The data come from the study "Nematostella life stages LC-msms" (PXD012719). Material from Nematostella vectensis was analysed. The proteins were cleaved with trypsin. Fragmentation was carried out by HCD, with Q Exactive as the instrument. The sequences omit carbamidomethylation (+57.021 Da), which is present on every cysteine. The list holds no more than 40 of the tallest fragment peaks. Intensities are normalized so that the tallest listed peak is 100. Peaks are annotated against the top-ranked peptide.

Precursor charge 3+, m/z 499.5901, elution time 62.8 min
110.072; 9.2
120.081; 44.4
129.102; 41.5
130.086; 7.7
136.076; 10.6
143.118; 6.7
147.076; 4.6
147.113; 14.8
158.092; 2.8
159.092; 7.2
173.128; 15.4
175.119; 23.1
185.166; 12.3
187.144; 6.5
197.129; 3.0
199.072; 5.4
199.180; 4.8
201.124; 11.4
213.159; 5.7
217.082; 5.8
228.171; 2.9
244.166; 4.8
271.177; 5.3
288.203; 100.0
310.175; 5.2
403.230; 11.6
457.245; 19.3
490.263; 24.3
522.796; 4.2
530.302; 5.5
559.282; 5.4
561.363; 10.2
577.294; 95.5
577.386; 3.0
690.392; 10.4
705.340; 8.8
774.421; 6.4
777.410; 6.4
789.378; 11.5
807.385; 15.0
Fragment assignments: 175.12 (y1 +R); 288.20 (y2 +I); 403.23 (y3 +D); 490.26 (y4 +S); 577.29 (y5 +S); 777.41 (y7 +SL); 228.17 (b2 +VK); 807.39 (b7); 158.09 (y1-NH3); 271.18 (y2-NH3); 559.28 (y5-H2O); 789.38 (b7-H2O); 173.13 (int SL-CO); 199.07 (int SE-H2O); 201.12 (int SL); 217.08 (int SE); 120.08 (immonium F)
Candidates:
  VKEFSESLSSDIR 98%
Modified residues: none
Mass error: -2.2 ppm
Intensity explained: 64%
Bonds covered: 8 of 12
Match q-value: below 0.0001
Organism: Nematostella vectensis
Observed mass: 1495.748 Da